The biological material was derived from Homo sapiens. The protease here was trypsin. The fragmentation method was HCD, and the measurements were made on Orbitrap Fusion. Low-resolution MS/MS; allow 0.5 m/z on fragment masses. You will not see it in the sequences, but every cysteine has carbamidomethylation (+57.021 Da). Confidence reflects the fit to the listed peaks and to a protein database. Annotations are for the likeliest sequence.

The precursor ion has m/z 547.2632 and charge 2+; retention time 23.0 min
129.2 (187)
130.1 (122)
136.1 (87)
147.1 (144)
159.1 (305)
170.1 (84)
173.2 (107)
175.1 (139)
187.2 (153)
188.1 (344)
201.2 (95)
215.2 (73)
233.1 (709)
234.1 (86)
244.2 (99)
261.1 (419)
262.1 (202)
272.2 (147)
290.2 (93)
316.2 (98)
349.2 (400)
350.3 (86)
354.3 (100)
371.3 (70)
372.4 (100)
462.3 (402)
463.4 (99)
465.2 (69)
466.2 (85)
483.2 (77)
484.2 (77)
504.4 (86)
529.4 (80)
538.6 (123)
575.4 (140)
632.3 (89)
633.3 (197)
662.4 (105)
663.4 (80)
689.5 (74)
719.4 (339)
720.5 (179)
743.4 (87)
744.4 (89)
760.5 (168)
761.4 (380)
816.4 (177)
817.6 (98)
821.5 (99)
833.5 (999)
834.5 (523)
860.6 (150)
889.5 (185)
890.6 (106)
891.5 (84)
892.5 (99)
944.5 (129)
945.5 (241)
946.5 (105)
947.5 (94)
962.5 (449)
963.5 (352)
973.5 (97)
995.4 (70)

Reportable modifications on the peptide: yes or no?
None.

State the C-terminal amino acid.
Lysine, K.

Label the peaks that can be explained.
147.1 (y1 +K); 262.1 (y2 +D); 349.2 (y3 +S); 462.3 (y4 +L); 575.4 (y5 +I); 662.4 (y6 +S); 719.4 (y7 +G); 833.5 (y8 +N); 962.5 (y9 +E); 261.1 (b2 +ME); 632.3 (b6); 129.2 (y1-H2O); 816.4 (y8-NH3); 944.5 (y9-H2O); 945.5 (y9-NH3); 233.1 (a2); 538.6 (precursor-H2O 2+); 350.3 (y3 13C); 463.4 (y4 13C); 720.5 (y7 13C); 817.6 (y8-NH3 13C); 834.5 (y8 13C); 946.5 (y9-NH3 13C); 963.5 (y9 13C)

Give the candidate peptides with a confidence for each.
MENGSILSDK
Confidence in the match: firm, 99%
Alternative assignments: none close

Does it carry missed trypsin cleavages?
No missed sites.